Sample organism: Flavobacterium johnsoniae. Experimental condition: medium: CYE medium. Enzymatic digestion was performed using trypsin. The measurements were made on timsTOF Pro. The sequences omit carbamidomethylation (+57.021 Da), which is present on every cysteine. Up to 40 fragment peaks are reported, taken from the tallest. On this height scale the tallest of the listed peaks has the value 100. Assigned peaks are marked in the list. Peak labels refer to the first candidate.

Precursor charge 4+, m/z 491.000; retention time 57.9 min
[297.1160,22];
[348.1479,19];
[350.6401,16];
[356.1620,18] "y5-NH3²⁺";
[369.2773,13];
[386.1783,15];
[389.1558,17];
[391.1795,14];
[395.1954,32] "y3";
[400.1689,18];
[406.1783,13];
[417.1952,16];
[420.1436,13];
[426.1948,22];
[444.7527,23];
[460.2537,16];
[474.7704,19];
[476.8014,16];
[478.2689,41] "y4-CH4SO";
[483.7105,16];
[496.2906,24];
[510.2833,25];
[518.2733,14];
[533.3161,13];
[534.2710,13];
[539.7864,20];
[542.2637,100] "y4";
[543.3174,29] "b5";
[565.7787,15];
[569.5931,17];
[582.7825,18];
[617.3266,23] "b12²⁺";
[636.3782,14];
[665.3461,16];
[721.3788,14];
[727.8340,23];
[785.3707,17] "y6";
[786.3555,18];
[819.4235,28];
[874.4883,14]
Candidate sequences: {"KVTVDKFEASAGWFM(ox)TK": "good, 90%"}
Modifications: oxidation on M15
Chemical formula: C90H137N21O26S
Calculated monoisotopic mass: 1959.9764 Da
Backbone bonds with an ion: 5 of 16
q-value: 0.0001
Protein match: Porin (SAMN05444388_101124, A0A1M5FVJ1)
Protein positions: 420-436
Taxon: Flavobacterium johnsoniae
Precursor neutral mass: 1959.971 Da